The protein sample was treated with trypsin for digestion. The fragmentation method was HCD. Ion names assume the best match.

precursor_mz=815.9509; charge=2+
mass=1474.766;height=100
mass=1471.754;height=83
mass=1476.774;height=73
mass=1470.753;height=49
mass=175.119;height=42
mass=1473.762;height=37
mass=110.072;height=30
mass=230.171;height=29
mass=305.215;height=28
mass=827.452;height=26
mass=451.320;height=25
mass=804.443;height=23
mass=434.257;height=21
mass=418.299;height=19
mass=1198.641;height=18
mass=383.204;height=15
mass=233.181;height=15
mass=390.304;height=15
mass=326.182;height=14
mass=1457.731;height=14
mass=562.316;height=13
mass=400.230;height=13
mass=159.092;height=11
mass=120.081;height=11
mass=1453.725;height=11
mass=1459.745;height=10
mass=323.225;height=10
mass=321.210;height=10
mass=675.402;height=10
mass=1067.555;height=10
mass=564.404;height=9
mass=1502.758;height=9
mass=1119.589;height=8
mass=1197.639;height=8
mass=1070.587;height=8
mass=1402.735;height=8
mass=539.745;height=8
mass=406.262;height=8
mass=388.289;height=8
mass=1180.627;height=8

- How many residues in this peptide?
  Its length is 11 residues.

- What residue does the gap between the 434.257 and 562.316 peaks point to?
  The interval measures 128.059 and matches glutamine (Q), residue mass 128.059.

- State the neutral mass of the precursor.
  Neutral mass: 1629.887 Da; formula: (m/z − 1.00728) × 2.

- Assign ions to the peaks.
  y1+ = 175.119 | tag ion = 305.215 | y7+ = 827.452 | b4+ = 804.443 | b1+ = 434.257 | y4-NH3+ = 383.204 | y3-NH3+ = 326.182 | b2+ = 562.316 | y4+ = 400.230 | immonium W = 159.092 | b3+ = 675.402 | y10+ = 1197.639 | a1+ = 406.262

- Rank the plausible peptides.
  [+304.2071]-EQLEWQLGPAR (prob. 0.99)

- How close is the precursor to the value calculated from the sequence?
  The mass error is +4.5 ppm, as the calculated m/z is 815.9472.

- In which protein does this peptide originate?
  Microtubule cross-linking factor 1 (MTCL1, Q9Y4B5, Homo sapiens), residues 942 to 952.

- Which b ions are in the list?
  b1, b2, b3 and b4.

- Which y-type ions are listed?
  y1, y4, y7 and y10.